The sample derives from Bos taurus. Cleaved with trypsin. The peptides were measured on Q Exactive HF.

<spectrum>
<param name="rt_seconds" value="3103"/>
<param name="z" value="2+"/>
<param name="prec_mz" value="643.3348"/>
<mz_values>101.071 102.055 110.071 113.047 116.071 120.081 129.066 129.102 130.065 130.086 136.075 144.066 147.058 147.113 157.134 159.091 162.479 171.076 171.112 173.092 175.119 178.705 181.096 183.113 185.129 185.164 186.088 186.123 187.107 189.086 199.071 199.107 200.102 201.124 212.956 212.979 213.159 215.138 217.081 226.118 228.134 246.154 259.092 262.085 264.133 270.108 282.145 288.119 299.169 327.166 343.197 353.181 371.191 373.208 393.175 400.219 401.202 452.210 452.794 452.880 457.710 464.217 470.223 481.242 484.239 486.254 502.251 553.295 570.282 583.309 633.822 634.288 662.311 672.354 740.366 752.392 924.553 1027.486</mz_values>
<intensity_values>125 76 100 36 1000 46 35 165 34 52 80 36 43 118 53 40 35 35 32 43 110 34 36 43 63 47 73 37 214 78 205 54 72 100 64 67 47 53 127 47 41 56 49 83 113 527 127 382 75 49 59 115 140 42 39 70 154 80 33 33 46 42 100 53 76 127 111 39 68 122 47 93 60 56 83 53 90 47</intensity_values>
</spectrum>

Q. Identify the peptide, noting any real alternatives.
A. DTAITVAQPTTAP
Reliability: very high, 99%

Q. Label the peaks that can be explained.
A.
- 101.07: Q immonium
- 116.07: y1
- 157.13: int AI-CO
- 171.11: int VA
- 173.09: int TA
- 181.10: int PT-H2O
- 183.11: int TV-H2O
- 185.13: int AI
- 187.11: y2
- 189.09: a2
- 199.07: b2-H2O
- 199.11: int PT
- 200.10: int AQ
- 201.12: int TV
- 215.14: int IT
- 217.08: b2
- 226.12: int QP
- 270.11: b3-H2O
- 288.12: b3
- 299.17: int VAQ
- 327.17: int QPT
- 371.19: y4-H2O
- 373.21: a4
- 400.22: int TVAQ
- 401.20: b4
- 484.24: b5-H2O
- 486.25: y5
- 502.25: b5
- 583.31: b6-H2O
- 672.35: b7

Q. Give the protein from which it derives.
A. Low-density lipoprotein receptor-related protein 2 (LRP2, F1N6H1), residues 4525 to 4537.

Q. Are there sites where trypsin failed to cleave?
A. Zero missed sites.

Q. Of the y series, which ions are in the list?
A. y1, y2 and y5.

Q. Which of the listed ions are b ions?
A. b2, b3, b4, b5 and b7.